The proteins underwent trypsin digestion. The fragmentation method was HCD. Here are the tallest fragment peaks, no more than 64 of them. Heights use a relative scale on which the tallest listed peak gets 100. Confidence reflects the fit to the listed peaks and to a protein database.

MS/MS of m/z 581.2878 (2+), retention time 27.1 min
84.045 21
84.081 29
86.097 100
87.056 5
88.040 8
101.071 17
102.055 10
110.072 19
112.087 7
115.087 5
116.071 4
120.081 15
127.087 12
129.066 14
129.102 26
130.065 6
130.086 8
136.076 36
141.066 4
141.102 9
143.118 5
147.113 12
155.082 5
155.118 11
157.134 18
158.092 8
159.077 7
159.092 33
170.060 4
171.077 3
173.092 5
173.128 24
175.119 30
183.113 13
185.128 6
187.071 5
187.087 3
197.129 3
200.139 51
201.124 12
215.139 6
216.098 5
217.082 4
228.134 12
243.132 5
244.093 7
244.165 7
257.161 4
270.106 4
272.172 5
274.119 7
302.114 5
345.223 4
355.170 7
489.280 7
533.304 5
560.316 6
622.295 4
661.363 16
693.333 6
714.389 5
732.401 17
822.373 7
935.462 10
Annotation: D immonium at 88.04; a2 at 101.07; R-NH3 immonium at 112.09; b2 at 129.07; y1-NH3 at 158.09; W immonium at 159.09; y1 at 175.12; a3 at 216.10; GAV internal at 228.13; b3 at 244.09; y2-NH3 at 257.16; y3 at 345.22; y5 at 489.28; y6 at 560.32; y7 at 661.36; y8-H2O at 714.39; y8 at 732.40
Sequence: GADWATASGAVR
Est. probability: 99%
Alternative assignments: none close
Theoretical neutral mass: 1160.5574 Da
Bonds covered: 8 of 11
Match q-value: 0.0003
Residues whose order the peaks leave open: G1-A2, S8-G9, A10-V11